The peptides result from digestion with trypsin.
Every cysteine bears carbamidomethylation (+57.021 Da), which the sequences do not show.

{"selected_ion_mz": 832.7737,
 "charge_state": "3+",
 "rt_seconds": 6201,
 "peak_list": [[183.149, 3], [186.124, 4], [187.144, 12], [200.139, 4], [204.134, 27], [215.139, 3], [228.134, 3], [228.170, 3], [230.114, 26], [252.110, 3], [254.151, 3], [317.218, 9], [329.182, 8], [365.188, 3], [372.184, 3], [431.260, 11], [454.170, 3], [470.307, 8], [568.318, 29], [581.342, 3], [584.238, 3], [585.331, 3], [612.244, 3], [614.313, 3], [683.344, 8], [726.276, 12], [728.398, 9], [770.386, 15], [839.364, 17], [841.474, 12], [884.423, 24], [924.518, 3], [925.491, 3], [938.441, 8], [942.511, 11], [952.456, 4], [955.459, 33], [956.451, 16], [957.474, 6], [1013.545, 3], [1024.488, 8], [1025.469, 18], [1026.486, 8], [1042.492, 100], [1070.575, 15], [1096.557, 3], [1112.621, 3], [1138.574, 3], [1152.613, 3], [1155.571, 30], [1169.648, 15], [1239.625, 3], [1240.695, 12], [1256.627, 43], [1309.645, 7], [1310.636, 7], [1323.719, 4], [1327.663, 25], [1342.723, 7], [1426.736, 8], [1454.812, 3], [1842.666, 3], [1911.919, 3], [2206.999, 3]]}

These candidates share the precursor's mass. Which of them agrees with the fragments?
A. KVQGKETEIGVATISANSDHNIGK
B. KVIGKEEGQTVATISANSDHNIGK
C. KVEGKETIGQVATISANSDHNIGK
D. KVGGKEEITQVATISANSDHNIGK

KVGGKEEITQVATISANSDHNIGK, candidate D. Ion matches (b and y): 20 for A, 20 for B, 20 for C and 23 for D.

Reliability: confident
Fragment matches: 186.12 [y2-H2O], 187.14 [int. IT-CO], 200.14 [int. QV-CO], 204.13 [y2], 215.14 [int. IT], 228.13 [int. QV], 228.17 [b2], 230.11 [int. TQ], 252.11 [int. HN], 317.22 [y3], 329.18 [int. TQV], 431.26 [y4], 454.17 [int. NSDH], 470.31 [b5], 568.32 [y5], 581.34 [b6-H2O], 585.33 [b11++], 683.34 [y6], 728.40 [b7], 770.39 [y7], 841.47 [b8], 884.42 [y8], 924.52 [b9-H2O], 925.49 [b9-NH3], 938.44 [y9-NH3], 942.51 [b9], 955.46 [y9], 1024.49 [y10-H2O], 1025.47 [y10-NH3], 1042.49 [y10], 1070.58 [b10], 1138.57 [b22-NH3++], 1152.61 [b11-NH3], 1155.57 [y11], 1169.65 [b11], 1240.70 [b12], 1256.63 [y12], 1309.65 [y13-H2O], 1310.64 [y13-NH3], 1323.72 [b13-H2O], 1327.66 [y13], 1426.74 [y14], 1454.81 [b14]